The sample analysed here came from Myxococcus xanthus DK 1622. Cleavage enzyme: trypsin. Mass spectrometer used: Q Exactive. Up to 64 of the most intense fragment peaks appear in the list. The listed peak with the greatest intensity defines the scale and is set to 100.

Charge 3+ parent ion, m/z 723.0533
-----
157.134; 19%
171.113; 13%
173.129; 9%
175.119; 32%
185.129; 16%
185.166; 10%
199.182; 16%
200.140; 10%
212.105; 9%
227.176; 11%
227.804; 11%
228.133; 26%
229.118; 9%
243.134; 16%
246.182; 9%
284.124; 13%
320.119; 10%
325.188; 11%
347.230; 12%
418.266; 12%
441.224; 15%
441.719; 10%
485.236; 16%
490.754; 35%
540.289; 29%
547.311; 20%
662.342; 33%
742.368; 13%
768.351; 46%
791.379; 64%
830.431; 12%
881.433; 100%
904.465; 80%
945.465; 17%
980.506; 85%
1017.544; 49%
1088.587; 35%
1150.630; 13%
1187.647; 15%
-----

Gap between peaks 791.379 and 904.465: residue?
The two peaks differ by 113.086; this matches leucine or isoleucine (L/I), residue mass 113.084.

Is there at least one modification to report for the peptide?
No modifications to list.

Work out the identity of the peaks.
246.182 y2 +VK; 347.230 y3 +T; 418.266 y4 +A; 547.311 y5 +E; 662.342 y6 +D; 791.379 y7 +E; 904.465 y8 +I; 1017.544 y9 +L; 1088.587 y10 +A; 1187.647 y11 +V; 485.236 b5; 768.351 b8 +PGE; 881.433 b9 +I; 980.506 b10 +V; 171.113 a2; 157.134 internal AL-CO; 185.129 internal AL; 199.182 internal LI-CO; 227.176 internal LI; 243.134 internal EI; 284.124 internal PGE

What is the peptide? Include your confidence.
TPSAQPGEIVVALIEDEATVK (98%)

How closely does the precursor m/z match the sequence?
m/z calculated: 723.0546. Resulting error: -1.8 ppm.